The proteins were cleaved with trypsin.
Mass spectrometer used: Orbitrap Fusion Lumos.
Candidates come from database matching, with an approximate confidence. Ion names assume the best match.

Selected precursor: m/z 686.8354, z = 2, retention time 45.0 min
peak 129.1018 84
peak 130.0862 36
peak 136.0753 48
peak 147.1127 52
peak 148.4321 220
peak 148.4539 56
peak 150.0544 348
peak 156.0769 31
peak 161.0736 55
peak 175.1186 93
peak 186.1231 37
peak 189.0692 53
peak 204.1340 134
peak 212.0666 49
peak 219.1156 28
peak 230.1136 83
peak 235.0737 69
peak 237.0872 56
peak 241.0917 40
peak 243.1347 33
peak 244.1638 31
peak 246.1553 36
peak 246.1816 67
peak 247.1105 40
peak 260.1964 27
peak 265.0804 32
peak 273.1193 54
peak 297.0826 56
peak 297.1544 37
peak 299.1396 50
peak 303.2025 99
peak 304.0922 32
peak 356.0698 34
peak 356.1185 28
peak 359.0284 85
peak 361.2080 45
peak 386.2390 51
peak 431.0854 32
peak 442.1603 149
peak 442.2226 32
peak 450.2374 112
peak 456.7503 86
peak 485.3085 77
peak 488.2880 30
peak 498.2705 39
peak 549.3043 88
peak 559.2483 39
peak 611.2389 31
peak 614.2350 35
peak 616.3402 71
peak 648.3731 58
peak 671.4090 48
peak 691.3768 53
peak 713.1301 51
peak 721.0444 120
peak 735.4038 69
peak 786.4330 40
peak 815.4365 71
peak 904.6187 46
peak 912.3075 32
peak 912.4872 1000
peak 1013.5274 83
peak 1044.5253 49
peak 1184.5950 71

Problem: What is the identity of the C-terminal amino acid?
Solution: R, arginine.

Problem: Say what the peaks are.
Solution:
175.1186,y1+
246.1553,y2+
616.3402,y5+
815.4365,y7+
912.4872,y8+
456.7503,y8++
1013.5274,y9+
1184.5950,y11+
189.0692,b2+
498.2705,y9-H2O++
161.0736,a2+
273.1193,internal-GNT
297.1544,internal-PQA

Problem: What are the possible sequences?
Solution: GMGNTPQAQEIAR
ID confidence: near certain, 99%